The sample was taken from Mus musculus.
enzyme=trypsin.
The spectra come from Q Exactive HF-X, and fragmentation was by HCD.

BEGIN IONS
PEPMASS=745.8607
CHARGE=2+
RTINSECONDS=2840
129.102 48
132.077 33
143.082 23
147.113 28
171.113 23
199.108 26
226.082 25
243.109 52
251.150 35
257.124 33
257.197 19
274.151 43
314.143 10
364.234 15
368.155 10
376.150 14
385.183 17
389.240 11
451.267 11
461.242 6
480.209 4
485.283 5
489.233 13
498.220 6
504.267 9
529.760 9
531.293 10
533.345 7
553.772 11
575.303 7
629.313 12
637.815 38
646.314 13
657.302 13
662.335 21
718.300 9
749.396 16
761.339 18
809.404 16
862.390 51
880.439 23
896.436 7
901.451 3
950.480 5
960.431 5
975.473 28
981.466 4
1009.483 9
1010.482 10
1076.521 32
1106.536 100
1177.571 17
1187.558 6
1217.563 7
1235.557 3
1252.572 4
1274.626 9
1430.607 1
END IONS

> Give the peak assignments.
y1 147.11; y3 389.24; y4 504.27; y5 575.30; y6 662.34; y7 809.40; y8 880.44; y9 1009.48; y10 1106.54; y10++ 553.77; b2 143.08; b3 257.12; b4 385.18; y1-H2O 129.10; y11-NH3 1217.56; b4-NH3 368.16; y9 13C 1010.48

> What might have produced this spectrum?
- AANQPEAFSADELK, 99%

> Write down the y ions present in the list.
y1, y3, y4, y5, y6, y7, y8, y9 and y10.

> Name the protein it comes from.
Mdm2-binding protein (Mtbp, Q8BJS8), residues 481 to 494.

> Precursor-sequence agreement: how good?
The expected m/z is 745.8597, making the error +1.3 ppm.